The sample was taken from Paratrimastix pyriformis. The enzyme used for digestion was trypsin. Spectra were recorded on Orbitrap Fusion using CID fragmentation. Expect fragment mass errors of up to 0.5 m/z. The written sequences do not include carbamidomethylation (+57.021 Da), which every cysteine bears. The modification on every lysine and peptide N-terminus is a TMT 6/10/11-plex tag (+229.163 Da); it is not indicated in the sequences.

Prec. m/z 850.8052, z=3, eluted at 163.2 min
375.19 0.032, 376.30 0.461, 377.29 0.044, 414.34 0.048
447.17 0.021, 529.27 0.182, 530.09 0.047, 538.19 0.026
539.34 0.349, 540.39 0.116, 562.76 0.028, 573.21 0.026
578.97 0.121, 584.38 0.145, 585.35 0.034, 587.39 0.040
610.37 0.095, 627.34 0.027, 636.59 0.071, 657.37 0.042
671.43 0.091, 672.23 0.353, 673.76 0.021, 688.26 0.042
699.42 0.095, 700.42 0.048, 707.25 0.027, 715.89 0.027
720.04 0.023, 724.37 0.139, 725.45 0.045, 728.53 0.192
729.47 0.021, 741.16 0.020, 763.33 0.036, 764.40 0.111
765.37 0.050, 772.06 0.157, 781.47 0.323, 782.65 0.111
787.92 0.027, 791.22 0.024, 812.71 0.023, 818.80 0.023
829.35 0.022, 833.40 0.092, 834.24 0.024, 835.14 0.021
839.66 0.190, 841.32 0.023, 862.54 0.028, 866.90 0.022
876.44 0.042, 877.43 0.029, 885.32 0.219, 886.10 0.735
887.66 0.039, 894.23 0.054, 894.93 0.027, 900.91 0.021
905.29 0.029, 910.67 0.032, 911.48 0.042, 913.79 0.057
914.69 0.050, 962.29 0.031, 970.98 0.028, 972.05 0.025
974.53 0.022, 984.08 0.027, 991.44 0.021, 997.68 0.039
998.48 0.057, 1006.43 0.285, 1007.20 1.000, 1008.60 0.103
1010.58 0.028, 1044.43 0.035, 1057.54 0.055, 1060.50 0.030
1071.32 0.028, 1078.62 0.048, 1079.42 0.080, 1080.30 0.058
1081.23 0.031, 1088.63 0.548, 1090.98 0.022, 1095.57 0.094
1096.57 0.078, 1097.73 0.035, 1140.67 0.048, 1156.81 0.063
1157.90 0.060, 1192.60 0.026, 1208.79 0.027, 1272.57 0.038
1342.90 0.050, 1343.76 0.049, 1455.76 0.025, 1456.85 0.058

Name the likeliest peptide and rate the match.
ALAVDPNFVDALSNLGNAYK 99%

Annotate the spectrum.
{"376.30": "y1", "377.29": "y1 iso1", "414.34": "b2", "529.27": "b8^2+", "539.34": "y2", "540.39": "y2 iso1", "578.97": "b9^2+", "584.38": "b4", "585.35": "b4 iso1", "610.37": "y3", "671.43": "a5", "672.23": "b11^2+", "699.42": "b5", "700.42": "b5 iso1", "724.37": "y4", "725.45": "y4 iso1", "728.53": "b12^2+", "764.40": "y5-17", "765.37": "y5-17 iso1", "772.06": "b13^2+", "781.47": "y5", "782.65": "y5 iso1", "885.32": "b15^2+", "910.67": "b7", "984.08": "y16^2+", "1006.43": "b18^2+", "1008.60": "y7", "1057.54": "b8", "1095.57": "y8", "1096.57": "y8 iso1", "1455.76": "b12"}

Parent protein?
protein O-GlcNAc transferase (PAPYR_5414, A0ABQ8UQ94), residues 269 to 288.

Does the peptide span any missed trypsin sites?
Missed cleavages: none.